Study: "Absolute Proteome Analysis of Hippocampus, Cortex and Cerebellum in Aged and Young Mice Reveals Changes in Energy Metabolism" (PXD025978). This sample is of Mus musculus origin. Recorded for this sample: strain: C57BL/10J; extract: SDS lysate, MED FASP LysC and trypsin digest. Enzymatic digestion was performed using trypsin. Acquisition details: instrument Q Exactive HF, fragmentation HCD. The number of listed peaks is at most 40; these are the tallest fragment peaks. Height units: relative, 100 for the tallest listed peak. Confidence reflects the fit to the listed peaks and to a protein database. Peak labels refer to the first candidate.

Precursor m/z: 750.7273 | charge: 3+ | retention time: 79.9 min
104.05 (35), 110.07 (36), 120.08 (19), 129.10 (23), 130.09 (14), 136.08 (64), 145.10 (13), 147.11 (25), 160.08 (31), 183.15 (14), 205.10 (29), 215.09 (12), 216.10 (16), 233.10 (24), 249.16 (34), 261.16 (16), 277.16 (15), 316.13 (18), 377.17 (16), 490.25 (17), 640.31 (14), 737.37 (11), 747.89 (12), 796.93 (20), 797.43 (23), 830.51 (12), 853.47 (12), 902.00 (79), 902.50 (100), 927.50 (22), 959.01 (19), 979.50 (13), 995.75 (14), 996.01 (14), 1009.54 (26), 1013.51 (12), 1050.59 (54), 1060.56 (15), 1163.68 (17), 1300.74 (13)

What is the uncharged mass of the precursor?
2249.160 Da, obtained as 3 × (m/z − 1.00728).

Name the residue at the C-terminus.
Lysine, i.e. K.

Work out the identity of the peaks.
147.11,y_1 +K
830.51,y_7
1050.59,y_9 +GY
1163.68,y_10 +I
1300.74,y_11 +H
796.93,y_13++ +YE
853.47,y_14++ +I
902.00,y_15++ +P
959.01,y_16++ +N
1009.54,y_17++ +T
233.10,b_2 +MT
129.10,y_1-H2O
130.09,y_1-NH3
215.09,b_2-H2O
316.13,b_3-H2O
640.31,b_6-H2O
979.50,b_17-NH3++
205.10,a_2
216.10,internal TN
249.16,internal IY-CO
277.16,internal IY
104.05,imm M
110.07,imm H
136.08,imm Y
797.43,y_13++ 13C
902.50,y_15++ 13C

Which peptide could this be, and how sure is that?
MTTNPIYEHIGYATLLREK (confidence 99%)

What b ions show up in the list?
b2.

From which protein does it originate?
Chimaerin (Chn2, Q3V2R3), residues 147 to 165.

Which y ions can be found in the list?
y1, y7, y9, y10, y11, y13, y14, y15, y16 and y17.

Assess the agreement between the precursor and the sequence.
Theoretical m/z 750.7244; mass error +3.8 ppm.